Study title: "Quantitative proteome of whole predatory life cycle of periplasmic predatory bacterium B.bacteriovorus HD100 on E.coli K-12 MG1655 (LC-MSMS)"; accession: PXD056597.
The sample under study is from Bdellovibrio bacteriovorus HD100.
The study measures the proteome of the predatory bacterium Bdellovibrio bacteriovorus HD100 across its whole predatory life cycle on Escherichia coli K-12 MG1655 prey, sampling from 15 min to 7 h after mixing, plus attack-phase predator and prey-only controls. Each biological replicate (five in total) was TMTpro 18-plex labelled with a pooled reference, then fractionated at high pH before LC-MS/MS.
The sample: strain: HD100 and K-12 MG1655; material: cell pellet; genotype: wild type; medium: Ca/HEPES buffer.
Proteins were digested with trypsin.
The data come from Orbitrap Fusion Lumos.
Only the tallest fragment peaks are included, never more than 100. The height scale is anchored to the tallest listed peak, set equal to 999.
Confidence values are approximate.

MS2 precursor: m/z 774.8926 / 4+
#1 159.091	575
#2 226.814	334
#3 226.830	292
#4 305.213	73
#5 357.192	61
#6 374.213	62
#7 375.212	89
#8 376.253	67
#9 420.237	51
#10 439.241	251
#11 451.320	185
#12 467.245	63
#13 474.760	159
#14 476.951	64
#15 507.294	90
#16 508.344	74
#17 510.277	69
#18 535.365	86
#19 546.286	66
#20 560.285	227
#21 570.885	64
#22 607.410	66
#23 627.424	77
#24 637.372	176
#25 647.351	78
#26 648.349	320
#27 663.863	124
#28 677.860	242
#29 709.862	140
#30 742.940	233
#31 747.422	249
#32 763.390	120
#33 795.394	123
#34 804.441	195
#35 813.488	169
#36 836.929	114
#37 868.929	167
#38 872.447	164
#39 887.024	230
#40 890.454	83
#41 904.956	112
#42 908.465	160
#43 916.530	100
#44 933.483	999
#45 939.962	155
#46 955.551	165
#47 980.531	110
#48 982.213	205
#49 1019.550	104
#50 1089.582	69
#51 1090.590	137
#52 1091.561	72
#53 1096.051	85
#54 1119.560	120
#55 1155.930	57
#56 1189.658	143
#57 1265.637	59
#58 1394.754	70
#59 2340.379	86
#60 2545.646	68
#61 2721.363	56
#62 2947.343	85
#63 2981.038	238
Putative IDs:
1. [TMTpro]-DVEVGEWVAAFGNPFGHGHSM[Oxidation]TK[TMTpro]	almost certain
Modifications: a TMTpro tag on the N-terminus, oxidation on M21 and a TMTpro tag on K23; Chemical formula: C127[13C]14H208N32[15N]4O40S; Monoisotopic mass: 3095.5420 Da; Matched intensity: 42%; Bonds covered: 11 of 22; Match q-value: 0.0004; Protein match: Probable periplasmic serine endoprotease DegP-like (algY, Q6MJH7); Protein positions: 170-192; Species: Bdellovibrio bacteriovorus
Explained peaks: 933.483 [b6] | 159.091 [immonium W] | 648.349 [b3] | 747.422 [b4] | 677.860 [y10-CH4SO^2+] | 804.441 [b5] | 451.320 [y1] | 868.929 [y13^2+] | 939.962 [y15^2+] | 709.862 [y10^2+] | 795.394 [y12^2+] | 1119.560 [b7] | 763.390 [y12-CH4SO^2+] | 836.929 [y13-CH4SO^2+] | 305.213 [whole tag] | 1091.561 [a7] | 357.192 [int WVA] | 420.237 [b1]